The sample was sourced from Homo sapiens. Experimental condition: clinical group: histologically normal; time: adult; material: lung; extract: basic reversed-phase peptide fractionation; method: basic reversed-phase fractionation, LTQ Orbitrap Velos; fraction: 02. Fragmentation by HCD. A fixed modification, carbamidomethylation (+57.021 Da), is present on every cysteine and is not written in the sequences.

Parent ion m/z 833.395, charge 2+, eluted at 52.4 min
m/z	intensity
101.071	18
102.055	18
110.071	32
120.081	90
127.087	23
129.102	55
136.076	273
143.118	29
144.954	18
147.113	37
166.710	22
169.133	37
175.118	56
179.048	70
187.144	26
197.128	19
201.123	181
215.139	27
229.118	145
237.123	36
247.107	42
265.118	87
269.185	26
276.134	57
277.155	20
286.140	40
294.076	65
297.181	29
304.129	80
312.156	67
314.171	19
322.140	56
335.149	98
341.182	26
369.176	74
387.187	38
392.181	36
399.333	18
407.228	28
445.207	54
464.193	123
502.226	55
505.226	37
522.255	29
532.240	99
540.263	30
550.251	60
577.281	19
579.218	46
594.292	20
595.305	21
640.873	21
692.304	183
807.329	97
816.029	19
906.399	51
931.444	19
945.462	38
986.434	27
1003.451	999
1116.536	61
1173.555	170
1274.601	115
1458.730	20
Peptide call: DIYTGLPVDIDECR (99%)
Modifications: only the fixed ones
Calculated mass: 1664.7716 Da
Share of listed intensity explained: 74%
From protein: Fibrillin-1 (FBN1, P35555)
Stretches of unproven order: D1-I2
Fragment ions:
102.06 → imm E
136.08 → imm Y
169.13 → int. PV-CO
175.12 → y1
197.13 → int. PV
201.12 → a2
229.12 → b2
237.12 → int. YT-CO
247.11 → int. YT-H2O
265.12 → int. YT
277.16 → int. IY
304.13 → int. YTG-H2O
312.16 → int. PVD
322.14 → int. YTG
335.15 → y2
392.18 → b3
464.19 → y3
502.23 → y8++
522.26 → a5
532.24 → b5-H2O
540.26 → int. PVDID
550.25 → b5
579.22 → y4
692.30 → y5
807.33 → y6
906.40 → y7
1003.45 → y8
1116.54 → y9
1173.56 → y10
1274.60 → y11